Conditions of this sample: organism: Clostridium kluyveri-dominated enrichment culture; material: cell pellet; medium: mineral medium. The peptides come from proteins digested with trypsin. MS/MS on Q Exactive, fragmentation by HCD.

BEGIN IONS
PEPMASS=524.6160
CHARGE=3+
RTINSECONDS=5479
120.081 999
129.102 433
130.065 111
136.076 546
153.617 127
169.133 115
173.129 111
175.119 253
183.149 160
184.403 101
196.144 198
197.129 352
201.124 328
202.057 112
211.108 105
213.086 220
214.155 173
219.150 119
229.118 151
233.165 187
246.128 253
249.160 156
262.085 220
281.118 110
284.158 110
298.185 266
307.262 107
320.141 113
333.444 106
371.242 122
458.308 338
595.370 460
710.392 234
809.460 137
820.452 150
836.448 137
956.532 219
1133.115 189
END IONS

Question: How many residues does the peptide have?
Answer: A total of 13 residues.

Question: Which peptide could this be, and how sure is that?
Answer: QLTC[Carbamidomethyl]IFVDHGLLR [0.99]

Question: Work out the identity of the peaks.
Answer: F immonium (120.081); y5 (595.370); y4 (458.308); y5²⁺ (298.185); y1 (175.119); y6 (710.392); y8 (956.532); a2 (214.155); y7 (809.460)

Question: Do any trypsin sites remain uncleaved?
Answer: Count: 0.